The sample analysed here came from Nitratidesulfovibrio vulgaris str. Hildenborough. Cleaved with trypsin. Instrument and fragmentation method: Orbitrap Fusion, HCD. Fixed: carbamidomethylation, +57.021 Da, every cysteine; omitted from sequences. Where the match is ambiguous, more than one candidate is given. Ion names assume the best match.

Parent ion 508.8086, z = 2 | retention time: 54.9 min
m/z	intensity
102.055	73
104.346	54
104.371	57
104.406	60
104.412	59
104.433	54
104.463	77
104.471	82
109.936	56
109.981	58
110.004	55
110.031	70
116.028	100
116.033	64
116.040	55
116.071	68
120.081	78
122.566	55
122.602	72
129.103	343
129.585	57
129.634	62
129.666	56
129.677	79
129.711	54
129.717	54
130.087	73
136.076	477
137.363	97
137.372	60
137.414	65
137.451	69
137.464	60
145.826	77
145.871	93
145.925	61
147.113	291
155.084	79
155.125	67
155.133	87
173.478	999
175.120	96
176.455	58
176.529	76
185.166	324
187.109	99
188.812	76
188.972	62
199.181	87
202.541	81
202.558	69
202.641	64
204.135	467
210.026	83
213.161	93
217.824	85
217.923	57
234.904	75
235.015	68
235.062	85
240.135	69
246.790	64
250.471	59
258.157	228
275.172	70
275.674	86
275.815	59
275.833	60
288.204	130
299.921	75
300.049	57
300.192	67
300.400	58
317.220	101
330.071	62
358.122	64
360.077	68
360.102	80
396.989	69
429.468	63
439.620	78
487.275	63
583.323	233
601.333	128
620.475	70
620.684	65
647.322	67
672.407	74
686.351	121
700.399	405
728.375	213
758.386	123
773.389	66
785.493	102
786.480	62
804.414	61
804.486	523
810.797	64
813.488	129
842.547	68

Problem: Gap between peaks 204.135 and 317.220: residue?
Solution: The residue matching the gap of 113.085 is leucine or isoleucine (L/I), residue mass 113.084.

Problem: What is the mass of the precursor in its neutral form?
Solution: By the relation M = (m/z − 1.00728) × 2, M is 1015.603 Da.

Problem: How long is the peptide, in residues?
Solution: Peptide length = 9 residues.

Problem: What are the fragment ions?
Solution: 147.113: y1, 204.135: y2, 317.220: y3, 258.157: b2, 601.333: b5, 700.399: b6, 813.488: b7, 129.103: y1-18, 130.087: y1-17, 187.109: y2-17, 300.192: y3-17, 583.323: b5-18, 672.407: a6, 785.493: a7, 102.055: Imm-E

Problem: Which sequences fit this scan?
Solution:
#1 TRTELVLGK - near certain, 99%

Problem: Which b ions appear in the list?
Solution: b2, b5, b6 and b7.

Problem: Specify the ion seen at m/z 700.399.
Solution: What appears at m/z 700.399 is b6, namely the first 6 residues (TRTELV), charge 1+.

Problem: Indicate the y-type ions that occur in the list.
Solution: y1, y2 and y3.